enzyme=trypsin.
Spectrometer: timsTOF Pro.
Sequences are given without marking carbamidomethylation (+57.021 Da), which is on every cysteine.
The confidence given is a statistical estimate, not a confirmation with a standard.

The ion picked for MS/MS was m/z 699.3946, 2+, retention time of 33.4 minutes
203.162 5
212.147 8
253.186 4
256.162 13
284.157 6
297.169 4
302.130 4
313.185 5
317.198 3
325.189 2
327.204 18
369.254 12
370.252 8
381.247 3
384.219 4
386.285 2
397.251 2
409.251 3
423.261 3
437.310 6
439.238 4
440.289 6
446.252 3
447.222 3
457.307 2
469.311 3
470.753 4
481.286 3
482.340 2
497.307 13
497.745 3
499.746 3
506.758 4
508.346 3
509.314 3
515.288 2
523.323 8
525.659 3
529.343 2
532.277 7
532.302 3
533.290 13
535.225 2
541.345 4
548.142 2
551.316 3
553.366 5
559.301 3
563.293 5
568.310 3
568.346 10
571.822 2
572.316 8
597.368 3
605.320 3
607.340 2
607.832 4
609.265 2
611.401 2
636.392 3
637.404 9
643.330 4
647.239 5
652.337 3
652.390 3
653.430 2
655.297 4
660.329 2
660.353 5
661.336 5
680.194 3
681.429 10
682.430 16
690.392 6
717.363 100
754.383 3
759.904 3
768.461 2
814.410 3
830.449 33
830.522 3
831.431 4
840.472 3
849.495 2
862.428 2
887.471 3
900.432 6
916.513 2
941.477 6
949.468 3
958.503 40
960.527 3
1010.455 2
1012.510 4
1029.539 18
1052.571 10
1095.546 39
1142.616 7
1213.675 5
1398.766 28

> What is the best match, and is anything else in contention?
ALALAQLGQSQAAR
Conf.: confident

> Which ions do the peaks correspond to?
256.162 = b3, 313.185 = int(LAQ), 317.198 = y3, 369.254 = b4, 440.289 = b5, 470.753 = y9-H2O²⁺, 506.758 = y10-NH3²⁺, 532.277 = y5, 551.316 = b6-NH3, 568.346 = b6, 571.822 = y11²⁺, 607.340 = y12²⁺, 660.353 = y6, 681.429 = b7, 690.392 = precursor-H2O²⁺, 717.363 = y7, 830.449 = y8, 849.495 = b9-NH3, 941.477 = y9-NH3, 958.503 = y9, 1012.510 = y10-NH3, 1029.539 = y10, 1142.616 = y11, 1213.675 = y12

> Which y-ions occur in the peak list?
y3, y5, y6, y7, y8, y9, y10, y11 and y12.

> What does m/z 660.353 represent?
The m/z 660.353 peak is y6, meaning the last 6 residues (QSQAAR), charge 1+.